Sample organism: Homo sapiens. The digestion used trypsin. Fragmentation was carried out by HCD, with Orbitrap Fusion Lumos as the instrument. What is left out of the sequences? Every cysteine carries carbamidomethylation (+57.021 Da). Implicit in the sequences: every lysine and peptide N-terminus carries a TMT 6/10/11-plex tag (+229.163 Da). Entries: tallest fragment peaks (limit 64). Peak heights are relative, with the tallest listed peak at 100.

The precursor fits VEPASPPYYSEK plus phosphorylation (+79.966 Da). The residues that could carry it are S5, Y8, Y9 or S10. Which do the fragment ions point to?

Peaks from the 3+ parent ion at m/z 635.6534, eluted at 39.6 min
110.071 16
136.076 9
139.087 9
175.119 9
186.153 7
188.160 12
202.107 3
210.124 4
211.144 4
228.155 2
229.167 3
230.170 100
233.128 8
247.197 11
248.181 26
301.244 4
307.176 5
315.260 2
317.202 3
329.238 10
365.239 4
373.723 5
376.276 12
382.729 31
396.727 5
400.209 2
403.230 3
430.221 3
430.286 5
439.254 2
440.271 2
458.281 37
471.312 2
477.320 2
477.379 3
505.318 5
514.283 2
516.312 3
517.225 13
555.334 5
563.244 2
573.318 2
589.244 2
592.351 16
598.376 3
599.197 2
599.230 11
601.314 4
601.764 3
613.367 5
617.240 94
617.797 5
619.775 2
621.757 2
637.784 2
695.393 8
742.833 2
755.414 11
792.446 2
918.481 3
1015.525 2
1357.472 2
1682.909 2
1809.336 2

The ion evidence from y5 at 918.481 and y6 at 1015.525 matches a modified S5 and not a modification on Y8. Fits S5, not Y9: y4 at 755.414, y5 at 918.481 and y6 at 1015.525. Putting the modification on S5 matches y3 at 592.351, y4 at 755.414 and y5 at 918.481; putting it on S10 does not. S5 carries the modification: VEPAS[+79.9663]PPYYSEK.

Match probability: 99%
What each peak is:
imm(Y): 136.076
tag ion: 230.170
a1: 301.244
b1: 329.238
y1: 376.276
a2: 430.286
b2-H2O: 440.271
b2: 458.281
y2: 505.318
b3: 555.334
y3: 592.351
b5-H3PO4: 695.393
y4: 755.414
b6-H3PO4: 792.446
y5: 918.481
y6: 1015.525